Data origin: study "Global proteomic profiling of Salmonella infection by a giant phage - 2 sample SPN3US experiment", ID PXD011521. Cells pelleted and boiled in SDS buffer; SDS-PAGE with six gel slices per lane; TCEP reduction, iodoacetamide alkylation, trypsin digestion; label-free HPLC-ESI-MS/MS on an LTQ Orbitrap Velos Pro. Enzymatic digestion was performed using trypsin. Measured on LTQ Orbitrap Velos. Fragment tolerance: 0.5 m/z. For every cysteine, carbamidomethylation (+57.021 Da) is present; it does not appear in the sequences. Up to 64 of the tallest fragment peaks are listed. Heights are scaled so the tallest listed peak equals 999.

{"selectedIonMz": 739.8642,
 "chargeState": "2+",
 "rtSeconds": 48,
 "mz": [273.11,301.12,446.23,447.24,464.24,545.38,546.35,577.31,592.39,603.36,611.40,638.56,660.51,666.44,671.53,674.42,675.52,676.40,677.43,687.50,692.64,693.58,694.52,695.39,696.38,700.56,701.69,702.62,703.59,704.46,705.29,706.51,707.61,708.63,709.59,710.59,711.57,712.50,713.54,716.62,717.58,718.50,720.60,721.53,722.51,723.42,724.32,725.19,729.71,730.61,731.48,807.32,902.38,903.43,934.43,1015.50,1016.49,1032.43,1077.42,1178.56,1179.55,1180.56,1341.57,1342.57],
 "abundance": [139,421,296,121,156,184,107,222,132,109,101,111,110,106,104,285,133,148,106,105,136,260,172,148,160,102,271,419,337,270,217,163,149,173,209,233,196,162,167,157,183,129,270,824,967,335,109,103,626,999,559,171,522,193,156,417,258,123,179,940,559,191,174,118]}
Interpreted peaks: y5+ (545.38), y9+ (902.38), y10+ +L (1015.50), y11+ +Y (1178.56), y12+ +Y (1341.57), y12++ (671.53), b2+ +HY (301.12), b3+ +Y (464.24), b4+ +L (577.31), b8+ (934.43), b9+ +E(+14.02) (1077.42), b3-H2O+ (446.23), a2+ (273.11), precursor-H2O++ (730.61), b3-H2O+ iso1 (447.24), y9+ iso1 (903.43), y10+ iso1 (1016.49), y11+ iso1 (1179.55), y12+ iso1 (1342.57)
Likeliest peptide: HYYLGNADE(+14.02)IAAK 90%
PTMs: methylation on E9
Chemical formula: C67H99N17O21
Calculated mass: 1477.7201 Da
Error: -4.3 ppm
Precursor neutral mass: 1477.714 Da
Order taken from the database: G5-D8, I10-K13